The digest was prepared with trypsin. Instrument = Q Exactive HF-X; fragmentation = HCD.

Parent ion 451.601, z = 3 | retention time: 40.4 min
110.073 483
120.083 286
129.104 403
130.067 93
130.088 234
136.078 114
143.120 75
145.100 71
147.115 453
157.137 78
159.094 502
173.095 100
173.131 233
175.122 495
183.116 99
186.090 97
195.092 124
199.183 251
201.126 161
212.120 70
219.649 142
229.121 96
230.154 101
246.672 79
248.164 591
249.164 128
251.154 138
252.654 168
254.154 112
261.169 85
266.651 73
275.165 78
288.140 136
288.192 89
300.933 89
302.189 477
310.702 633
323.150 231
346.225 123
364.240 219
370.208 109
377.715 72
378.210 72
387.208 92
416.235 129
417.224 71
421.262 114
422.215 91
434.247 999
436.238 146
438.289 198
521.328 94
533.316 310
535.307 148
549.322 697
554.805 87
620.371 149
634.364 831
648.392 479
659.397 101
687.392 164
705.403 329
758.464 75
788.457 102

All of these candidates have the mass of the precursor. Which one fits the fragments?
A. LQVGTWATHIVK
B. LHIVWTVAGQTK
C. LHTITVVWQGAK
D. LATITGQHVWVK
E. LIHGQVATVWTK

Answer: E

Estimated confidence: very strong, 99%
Assignments: 110.073 = imm(H) | 129.104 = y_1-H2O | 130.088 = y_1-NH3 | 145.100 = AT-CO internal | 147.115 = y_1 | 159.094 = imm(W) | 173.095 = AT internal | 173.131 = TV-CO internal | 183.116 = TV-H2O internal | 186.090 = GQ internal | 195.092 = HG internal | 199.183 = a_2 | 201.126 = TV internal | 230.154 = y_2-H2O | 248.164 = y_2 | 251.154 = IH internal | 266.651 = b_5-NH3 2+ | 275.165 = b_5 2+ | 288.140 = WT internal | 323.150 = HGQ internal | 346.225 = b_3-H2O | 364.240 = b_3 | 387.208 = TVW internal | 416.235 = y_3-H2O | 421.262 = b_4 | 434.247 = y_3 | 436.238 = IHGQ internal | 521.328 = a_5 | 533.316 = y_4 | 549.322 = b_5 | 554.805 = y_10-H2O 2+ | 634.364 = y_5 | 648.392 = b_6 | 687.392 = y_6-H2O | 705.403 = y_6